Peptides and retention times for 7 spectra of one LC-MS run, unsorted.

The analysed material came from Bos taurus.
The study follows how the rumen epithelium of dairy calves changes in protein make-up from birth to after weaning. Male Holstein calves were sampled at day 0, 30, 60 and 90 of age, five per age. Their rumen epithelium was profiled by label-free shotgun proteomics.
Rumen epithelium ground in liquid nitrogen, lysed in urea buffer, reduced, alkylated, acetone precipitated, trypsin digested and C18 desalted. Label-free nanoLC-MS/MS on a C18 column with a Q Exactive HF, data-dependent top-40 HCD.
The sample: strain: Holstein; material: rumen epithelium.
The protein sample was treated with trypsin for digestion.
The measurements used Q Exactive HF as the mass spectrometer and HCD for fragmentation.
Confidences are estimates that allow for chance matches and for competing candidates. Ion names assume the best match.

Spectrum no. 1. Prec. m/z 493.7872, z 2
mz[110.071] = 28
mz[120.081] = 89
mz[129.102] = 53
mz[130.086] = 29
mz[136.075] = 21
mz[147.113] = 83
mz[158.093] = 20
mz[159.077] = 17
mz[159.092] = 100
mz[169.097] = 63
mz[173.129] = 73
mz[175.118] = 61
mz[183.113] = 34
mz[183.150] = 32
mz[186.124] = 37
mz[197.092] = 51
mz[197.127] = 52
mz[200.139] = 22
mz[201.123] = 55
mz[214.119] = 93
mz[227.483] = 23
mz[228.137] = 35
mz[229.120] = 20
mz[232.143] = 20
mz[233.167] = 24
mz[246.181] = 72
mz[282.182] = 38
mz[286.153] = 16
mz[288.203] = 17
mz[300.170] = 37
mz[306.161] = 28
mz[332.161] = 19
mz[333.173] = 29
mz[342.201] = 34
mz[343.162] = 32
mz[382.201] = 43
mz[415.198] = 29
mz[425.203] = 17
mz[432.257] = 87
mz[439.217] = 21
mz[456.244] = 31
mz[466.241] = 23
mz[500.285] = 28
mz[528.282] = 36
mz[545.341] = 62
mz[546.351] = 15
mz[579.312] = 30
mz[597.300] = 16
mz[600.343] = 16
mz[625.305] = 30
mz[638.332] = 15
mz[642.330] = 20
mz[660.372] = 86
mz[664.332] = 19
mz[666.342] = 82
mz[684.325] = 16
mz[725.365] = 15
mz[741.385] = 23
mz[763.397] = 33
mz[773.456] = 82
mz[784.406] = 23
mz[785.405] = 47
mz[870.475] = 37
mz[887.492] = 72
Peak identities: {"y1 +K": 147.113, "y2 +V": 246.181, "y3 +W": 432.257, "y4 +L": 545.341, "y5 +D": 660.372, "y6 +L": 773.456, "y7 +N": 887.492, "b2 +VN": 214.119, "b6": 741.385, "y1-18": 129.102, "y1-17": 130.086, "y7-17": 870.475, "b2-17": 197.092, "b4-17": 425.203, "a2": 186.124, "int(LDL)": 342.201, "int(NLD)": 343.162, "int(DLW)": 415.198, "int(NLDL)": 456.244, "int(LDLW)": 528.282, "immonium W": 159.092}
Assignment: VNLDLWVK (0.99)
Elution time: 46.5 minutes

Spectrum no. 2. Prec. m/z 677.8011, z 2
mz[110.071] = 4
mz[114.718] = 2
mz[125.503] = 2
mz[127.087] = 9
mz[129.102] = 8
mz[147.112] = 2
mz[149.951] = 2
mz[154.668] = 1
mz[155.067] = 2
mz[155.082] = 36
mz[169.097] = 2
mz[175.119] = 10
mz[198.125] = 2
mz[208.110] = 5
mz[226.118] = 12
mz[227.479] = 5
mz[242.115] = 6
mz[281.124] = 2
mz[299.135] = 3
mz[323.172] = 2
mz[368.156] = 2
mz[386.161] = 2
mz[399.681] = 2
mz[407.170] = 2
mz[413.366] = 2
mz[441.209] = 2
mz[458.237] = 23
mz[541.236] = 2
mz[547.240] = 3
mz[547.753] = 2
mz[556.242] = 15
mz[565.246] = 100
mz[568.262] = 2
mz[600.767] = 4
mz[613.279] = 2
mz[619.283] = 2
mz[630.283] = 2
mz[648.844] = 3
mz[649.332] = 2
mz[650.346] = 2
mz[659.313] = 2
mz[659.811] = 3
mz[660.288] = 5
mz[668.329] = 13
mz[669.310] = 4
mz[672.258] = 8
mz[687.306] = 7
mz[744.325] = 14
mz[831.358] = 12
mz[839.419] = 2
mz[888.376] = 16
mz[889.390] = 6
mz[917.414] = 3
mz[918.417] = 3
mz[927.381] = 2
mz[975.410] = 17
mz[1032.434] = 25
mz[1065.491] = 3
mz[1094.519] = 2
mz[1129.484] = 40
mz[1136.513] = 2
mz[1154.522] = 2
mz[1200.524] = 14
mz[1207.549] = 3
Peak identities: {"y1 +R": 175.119, "y4 +GPE": 458.237, "y6 +GD": 630.283, "y7 +G": 687.306, "y8 +G": 744.325, "y9 +S": 831.358, "y10 +G": 888.376, "y11 +S": 975.410, "y12 +G": 1032.434, "y13 +P": 1129.484, "y13^2": 565.246, "y14 +A": 1200.524, "y14^2": 600.767, "b2 +GP": 155.082, "b3 +A": 226.118, "b4 +P": 323.172, "y4-17": 441.209, "y5-17": 556.242, "b3-18": 208.110, "a2": 127.087, "a3": 198.125, "int(PA)": 169.097, "int(PGS)": 242.115, "int(PGSG)": 299.135}
Assignment: GPAPGSGSGGGDGPER (0.99)
Elution time: 8.2 minutes

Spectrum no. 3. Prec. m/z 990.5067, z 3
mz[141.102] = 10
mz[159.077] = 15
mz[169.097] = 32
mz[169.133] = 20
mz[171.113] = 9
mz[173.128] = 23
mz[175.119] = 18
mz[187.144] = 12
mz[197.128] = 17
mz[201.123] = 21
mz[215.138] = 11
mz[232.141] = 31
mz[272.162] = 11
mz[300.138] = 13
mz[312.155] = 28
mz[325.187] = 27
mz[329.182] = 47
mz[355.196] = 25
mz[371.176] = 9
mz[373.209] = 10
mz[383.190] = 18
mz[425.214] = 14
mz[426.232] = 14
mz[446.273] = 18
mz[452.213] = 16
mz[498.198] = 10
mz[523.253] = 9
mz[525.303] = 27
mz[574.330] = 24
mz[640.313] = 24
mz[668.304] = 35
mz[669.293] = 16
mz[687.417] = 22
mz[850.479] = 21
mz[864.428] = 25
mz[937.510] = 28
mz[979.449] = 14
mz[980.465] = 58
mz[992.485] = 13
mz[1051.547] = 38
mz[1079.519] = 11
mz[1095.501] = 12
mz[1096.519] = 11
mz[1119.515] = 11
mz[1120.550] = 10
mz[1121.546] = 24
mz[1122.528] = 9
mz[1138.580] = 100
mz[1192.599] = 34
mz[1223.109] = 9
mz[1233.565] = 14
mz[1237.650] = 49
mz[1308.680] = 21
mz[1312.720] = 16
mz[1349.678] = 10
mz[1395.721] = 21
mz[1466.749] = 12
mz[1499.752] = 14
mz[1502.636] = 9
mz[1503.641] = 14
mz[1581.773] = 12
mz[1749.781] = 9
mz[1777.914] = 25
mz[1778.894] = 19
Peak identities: {"y1 +R": 175.119, "y2 +G": 232.141, "y4 +TL": 446.273, "y5 +Q": 574.330, "y6 +I": 687.417, "y7 +Y": 850.479, "y8 +S": 937.510, "y9 +N": 1051.547, "y10 +S": 1138.580, "y11 +V": 1237.650, "y12 +A": 1308.680, "y13 +S": 1395.721, "y14 +A": 1466.749, "y15 +D": 1581.773, "y17 +PV": 1777.914, "y24^2": 1223.109, "b2 +TV": 201.123, "b3 +Q": 329.182, "b4 +P": 426.232, "b5 +V": 525.303, "b11": 1079.519, "b12 +L": 1192.599, "y10-17": 1121.546, "b3-17": 312.155, "a2": 173.128, "int(AS)": 159.077, "int(PV-28)": 169.133, "int(GL)": 171.113, "int(TL-28)": 187.144, "int(PV)": 197.128, "int(TL)": 215.138, "int(TLG)": 272.162, "int(VQP)": 325.187, "int(PDGL)": 383.190, "int(PMGPD)": 498.198}
Assignment: TVQPVPMGPDGLPVDASAVSNSYIQTLGR (0.99)
Elution time: 53.4 minutes

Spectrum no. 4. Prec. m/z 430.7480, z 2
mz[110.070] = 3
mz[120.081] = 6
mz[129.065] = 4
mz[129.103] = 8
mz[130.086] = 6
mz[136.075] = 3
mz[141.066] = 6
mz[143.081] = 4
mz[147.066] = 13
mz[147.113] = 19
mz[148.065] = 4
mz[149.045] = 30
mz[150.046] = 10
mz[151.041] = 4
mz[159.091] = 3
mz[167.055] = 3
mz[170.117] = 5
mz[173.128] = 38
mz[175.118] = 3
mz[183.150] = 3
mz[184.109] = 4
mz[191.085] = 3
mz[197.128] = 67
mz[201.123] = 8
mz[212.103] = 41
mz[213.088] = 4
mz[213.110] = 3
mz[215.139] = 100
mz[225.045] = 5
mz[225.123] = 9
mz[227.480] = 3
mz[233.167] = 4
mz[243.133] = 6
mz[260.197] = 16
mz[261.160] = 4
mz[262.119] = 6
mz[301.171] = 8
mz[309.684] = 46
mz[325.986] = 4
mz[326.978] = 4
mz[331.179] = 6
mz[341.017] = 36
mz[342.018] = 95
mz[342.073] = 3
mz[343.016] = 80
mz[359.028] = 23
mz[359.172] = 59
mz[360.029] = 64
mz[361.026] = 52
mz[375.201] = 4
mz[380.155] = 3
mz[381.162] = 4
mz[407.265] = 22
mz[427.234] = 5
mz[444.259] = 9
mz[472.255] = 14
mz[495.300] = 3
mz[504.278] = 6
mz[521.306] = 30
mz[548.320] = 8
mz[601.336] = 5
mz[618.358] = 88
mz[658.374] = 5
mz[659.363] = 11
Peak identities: {"y1 +K": 147.113, "y2 +L": 260.197, "y3 +F": 407.265, "y4 +N": 521.306, "y4^2": 261.160, "y5 +P": 618.358, "y5^2": 309.684, "b2 +EL": 243.133, "y1-18": 129.103, "y1-17": 130.086, "y4-17": 504.278, "y5-17": 601.336, "y5-17^2": 301.171, "b2-18": 225.123, "a2": 215.139, "int(PNF)": 359.172, "int(NFL)": 375.201, "int(LPNF)": 472.255, "immonium F": 120.081}
Assignment: ELPNFLK (0.99)
Elution time: 39.8 minutes

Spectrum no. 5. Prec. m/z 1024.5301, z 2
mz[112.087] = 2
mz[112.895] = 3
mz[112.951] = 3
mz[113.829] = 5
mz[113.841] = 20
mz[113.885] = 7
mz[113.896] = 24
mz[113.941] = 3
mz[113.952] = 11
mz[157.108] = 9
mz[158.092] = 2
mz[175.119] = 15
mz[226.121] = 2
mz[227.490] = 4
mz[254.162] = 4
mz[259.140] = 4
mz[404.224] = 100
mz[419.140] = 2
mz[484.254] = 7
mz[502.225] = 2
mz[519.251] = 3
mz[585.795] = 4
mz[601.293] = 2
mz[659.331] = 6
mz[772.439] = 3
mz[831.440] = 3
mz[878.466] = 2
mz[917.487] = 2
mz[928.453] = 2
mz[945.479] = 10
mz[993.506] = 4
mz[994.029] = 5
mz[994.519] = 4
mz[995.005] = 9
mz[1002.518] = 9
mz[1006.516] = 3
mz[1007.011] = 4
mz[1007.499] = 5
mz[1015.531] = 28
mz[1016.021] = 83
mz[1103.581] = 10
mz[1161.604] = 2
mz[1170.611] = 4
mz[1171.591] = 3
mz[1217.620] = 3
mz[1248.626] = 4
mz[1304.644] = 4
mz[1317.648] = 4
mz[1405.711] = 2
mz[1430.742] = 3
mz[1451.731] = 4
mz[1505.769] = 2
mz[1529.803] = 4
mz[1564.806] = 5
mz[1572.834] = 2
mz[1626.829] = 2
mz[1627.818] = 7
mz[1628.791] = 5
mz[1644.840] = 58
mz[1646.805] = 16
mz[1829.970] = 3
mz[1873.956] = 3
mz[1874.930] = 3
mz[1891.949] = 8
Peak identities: {"y1 +R": 175.119, "y4 +GAT": 404.224, "y5 +D": 519.251, "y8 +FIV": 878.466, "y9 +Q": 1006.516, "y10 +P": 1103.581, "y11 +N": 1217.620, "y12 +S": 1304.644, "y13 +F": 1451.731, "y14 +L": 1564.806, "y17 +PTE": 1891.949, "b2 +RP": 254.162, "b4 +TE": 484.254, "b7 +LFS": 831.440, "b8 +N": 945.479, "b10 +PQ": 1170.611, "b10^2": 585.795, "b11 +F": 1317.648, "b11^2": 659.331, "b12 +I": 1430.742, "b13 +V": 1529.803, "b14 +D": 1644.840, "b17 +GAT": 1873.956, "y1-18": 157.108, "y1-17": 158.092, "y2-17": 259.140, "y5-17": 502.225, "y6-17": 601.293, "y17-17": 1874.930, "b8-17": 928.453, "b14-18": 1626.829, "b14-17": 1627.818, "a8": 917.487, "prec-18^2": 1015.531, "prec-17^2": 1016.021, "immonium R-17": 112.087}
Assignment: RPTELFSNPQFIVDGATR (0.99)
Elution time: 44.9 minutes

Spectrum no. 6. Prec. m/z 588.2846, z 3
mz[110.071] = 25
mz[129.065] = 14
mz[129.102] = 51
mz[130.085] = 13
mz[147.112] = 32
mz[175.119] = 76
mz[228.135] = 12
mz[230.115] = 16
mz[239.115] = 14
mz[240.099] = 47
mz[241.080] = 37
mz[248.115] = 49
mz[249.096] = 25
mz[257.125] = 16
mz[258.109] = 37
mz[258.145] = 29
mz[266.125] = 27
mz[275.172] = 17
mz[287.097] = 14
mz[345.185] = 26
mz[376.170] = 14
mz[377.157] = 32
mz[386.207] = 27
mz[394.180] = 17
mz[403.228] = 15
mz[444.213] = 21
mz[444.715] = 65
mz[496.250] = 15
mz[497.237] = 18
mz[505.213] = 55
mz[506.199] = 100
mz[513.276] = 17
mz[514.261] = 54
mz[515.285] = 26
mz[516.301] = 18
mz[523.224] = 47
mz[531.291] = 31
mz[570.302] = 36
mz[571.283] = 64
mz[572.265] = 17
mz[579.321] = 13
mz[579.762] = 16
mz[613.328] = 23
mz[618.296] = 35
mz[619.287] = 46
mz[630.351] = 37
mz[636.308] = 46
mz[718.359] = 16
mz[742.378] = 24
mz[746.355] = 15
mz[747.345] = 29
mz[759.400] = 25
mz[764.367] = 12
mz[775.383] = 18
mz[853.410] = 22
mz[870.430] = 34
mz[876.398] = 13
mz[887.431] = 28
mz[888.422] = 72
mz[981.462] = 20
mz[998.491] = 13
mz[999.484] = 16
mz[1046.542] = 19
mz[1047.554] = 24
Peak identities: {"y1 +K": 147.112, "y2 +Q": 275.172, "y3 +Q": 403.228, "y4 +Q": 531.291, "y5 +V": 630.351, "y6 +E": 759.400, "b2 +(-17.03)-QH": 249.096, "b3 +Q": 377.157, "b4 +E": 506.199, "b5 +L": 619.287, "b6 +Q": 747.345, "b7 +E": 876.398, "y1-18": 129.102, "y1-17": 130.085, "y2-17": 258.145, "y3-17": 386.207, "y4-18": 513.276, "y4-17": 514.261, "y5-17": 613.328, "y6-17": 742.378, "y7-17": 870.430, "y8-18": 998.491, "y8-17": 999.484, "immonium H": 110.071}
Assignment: (-17.03)-QHQELQEQEVQQQK (0.99)
Elution time: 9.6 minutes

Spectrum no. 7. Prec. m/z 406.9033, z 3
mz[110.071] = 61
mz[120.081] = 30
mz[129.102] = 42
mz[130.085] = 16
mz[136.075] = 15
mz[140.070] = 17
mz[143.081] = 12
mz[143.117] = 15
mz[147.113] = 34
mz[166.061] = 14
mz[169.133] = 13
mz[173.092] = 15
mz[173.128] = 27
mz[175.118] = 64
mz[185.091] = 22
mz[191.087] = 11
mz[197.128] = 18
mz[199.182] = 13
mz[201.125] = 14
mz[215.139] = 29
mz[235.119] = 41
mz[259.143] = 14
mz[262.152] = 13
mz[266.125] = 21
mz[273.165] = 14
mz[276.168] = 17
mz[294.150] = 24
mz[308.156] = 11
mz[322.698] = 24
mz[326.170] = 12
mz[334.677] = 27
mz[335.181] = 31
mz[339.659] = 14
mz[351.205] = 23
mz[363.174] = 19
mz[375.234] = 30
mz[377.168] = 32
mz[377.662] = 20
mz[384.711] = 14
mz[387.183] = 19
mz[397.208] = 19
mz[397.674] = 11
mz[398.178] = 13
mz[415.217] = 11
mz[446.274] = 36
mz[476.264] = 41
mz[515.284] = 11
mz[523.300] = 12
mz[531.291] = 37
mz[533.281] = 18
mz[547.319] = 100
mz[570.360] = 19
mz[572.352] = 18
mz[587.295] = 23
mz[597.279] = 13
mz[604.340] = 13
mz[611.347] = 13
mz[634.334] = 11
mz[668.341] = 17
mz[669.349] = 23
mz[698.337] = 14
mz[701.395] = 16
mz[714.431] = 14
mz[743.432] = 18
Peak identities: {"y1 +R": 175.118, "y2 +T": 276.168, "y3 +V": 375.234, "y4 +A": 446.274, "y5 +T": 547.319, "y7 +PV": 743.432, "b4": 476.264, "y2-17": 259.143, "immonium H": 110.071}
Assignment: LPHQPVTAVTR (0.99)
Elution time: 14.6 minutes